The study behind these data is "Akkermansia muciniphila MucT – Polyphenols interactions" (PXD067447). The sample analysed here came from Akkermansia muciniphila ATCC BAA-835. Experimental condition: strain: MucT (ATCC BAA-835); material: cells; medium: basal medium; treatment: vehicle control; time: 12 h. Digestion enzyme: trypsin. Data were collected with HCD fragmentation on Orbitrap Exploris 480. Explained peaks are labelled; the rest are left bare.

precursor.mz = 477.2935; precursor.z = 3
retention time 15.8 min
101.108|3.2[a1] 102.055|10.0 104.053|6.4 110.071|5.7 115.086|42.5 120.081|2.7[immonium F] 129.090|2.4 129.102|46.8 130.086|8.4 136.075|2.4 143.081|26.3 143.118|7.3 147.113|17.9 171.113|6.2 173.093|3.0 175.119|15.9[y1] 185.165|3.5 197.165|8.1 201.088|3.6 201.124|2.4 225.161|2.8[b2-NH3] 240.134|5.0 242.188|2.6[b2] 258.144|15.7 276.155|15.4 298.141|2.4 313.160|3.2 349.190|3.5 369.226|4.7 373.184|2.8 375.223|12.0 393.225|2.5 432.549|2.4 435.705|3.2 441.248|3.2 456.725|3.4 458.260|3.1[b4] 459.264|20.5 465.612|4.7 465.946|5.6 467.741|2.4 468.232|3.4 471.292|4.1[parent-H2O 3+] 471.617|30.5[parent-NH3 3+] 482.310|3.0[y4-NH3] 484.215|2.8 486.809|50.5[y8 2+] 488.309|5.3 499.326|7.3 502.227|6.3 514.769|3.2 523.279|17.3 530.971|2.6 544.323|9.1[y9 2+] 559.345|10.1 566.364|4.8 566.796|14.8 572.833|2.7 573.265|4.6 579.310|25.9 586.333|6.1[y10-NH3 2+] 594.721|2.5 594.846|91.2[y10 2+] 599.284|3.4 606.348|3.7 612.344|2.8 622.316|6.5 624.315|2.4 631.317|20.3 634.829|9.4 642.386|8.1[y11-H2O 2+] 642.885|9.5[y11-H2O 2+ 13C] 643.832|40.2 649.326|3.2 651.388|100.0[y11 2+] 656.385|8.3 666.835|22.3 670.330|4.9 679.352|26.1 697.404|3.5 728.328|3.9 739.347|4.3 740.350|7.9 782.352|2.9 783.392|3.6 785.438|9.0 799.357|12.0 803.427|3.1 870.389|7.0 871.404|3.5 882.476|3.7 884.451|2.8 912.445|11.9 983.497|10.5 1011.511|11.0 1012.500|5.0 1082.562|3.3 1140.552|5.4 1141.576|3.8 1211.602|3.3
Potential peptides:
- KLTDFGIRKPVR | 0.99
Modifications: none; Theoretical neutral mass: 1428.8565 Da; Precursor mass error: +1.5 ppm; Bond coverage: 5 of 11; Source protein: Glycosyl transferase family 51 (Amuc_2122, B2UPQ3); Protein positions: 488-499; Precursor neutral mass: 1428.859 Da; Order not shown by the fragments: F5-V11
Probable co-eluting peptide: AAETRDPEALVEK, 3+, precursor 476.92. Ions: b2 143.081, y1 147.113, y2 276.155, y3 375.223, y4 488.309, y5 559.345, y7 785.438, b8 870.389